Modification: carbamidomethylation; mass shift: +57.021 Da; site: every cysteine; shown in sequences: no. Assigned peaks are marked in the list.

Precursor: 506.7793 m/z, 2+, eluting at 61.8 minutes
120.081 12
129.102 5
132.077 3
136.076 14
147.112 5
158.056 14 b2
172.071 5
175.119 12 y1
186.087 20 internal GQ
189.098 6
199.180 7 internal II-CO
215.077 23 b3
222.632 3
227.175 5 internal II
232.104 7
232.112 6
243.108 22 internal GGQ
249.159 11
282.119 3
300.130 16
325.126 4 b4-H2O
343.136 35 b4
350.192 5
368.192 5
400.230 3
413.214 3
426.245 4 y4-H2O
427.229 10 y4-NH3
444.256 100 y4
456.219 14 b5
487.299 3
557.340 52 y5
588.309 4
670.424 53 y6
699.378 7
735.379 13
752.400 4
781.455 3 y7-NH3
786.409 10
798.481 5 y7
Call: (carb)-GGGQIIPTAR
Conf.: fairly high
Modifications: carbamylation on the N-terminus
Theoretical neutral mass: 1011.5461 Da
Precursor mass error: -2.1 ppm
Share of listed intensity explained: 72%
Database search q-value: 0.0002
Neutral mass: 1011.544 Da
Order not fixed by the main ion series: G1-G2, P7-A9

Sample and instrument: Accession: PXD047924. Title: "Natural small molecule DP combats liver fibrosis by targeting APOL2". The biological material was derived from Homo sapiens. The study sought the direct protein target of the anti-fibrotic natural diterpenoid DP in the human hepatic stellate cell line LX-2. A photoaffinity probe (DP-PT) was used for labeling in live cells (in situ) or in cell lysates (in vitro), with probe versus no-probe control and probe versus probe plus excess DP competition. The sample: strain: LX-2; material: hepatic stellate cells (live-cell labeling); comparison: 20 µM DP-PT probe versus 20 µM DP-PT probe plus 100 µM DP. Digest: trypsin. Acquired on Q Exactive with HCD.